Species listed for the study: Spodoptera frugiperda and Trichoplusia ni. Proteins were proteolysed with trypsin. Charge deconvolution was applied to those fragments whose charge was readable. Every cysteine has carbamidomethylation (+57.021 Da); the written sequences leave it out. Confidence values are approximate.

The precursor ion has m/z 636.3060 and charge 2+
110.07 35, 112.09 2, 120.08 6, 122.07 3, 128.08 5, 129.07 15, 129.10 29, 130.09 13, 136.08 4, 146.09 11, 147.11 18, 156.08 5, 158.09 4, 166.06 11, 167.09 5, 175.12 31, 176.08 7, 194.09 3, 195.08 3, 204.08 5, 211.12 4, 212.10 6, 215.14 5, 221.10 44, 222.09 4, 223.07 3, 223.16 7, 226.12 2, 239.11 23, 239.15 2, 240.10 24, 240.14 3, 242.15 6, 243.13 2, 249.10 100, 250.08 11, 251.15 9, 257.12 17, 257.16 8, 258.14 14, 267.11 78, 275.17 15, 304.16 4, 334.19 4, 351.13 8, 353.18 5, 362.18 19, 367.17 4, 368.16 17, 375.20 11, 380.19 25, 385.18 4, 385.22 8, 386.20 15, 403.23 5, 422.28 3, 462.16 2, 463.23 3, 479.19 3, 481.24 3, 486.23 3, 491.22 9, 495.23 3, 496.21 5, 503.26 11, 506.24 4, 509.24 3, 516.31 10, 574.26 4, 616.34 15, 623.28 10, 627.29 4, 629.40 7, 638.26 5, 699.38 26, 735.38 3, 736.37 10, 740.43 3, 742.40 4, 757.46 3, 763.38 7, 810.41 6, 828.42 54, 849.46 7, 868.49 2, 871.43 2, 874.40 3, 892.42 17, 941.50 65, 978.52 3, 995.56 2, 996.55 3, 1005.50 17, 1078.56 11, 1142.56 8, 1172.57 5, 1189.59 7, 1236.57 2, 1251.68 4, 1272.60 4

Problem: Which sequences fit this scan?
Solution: EHLEM[Oxidation]LQAER (confidence 99%)

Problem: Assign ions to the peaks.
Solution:
110.07 → imm(H)
112.09 → imm(R-NH3)
158.09 → y(1)-NH3
175.12 → y(1)
239.11 → a(2)
249.10 → b(2)-H2O
267.11 → b(2)
304.16 → y(2)
362.18 → b(3)-H2O
375.20 → y(3)
380.19 → b(3)
385.18 → b(6)++
481.24 → a(4)
486.23 → y(4)-NH3
491.22 → b(4)-H2O
503.26 → y(4)
509.24 → b(4)
616.34 → y(5)
638.26 → b(5)-H2O
699.38 → y(6)-CH4SO
763.38 → y(6)
828.42 → y(7)-CH4SO
874.40 → y(7)-H2O
892.42 → y(7)
941.50 → y(8)-CH4SO
1005.50 → y(8)
1078.56 → y(9)-CH4SO
1142.56 → y(9)

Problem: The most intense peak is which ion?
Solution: That's b(2)-H2O at m/z 249.10, in other words the first 2 residues (EH), charge 1+ after loss of water.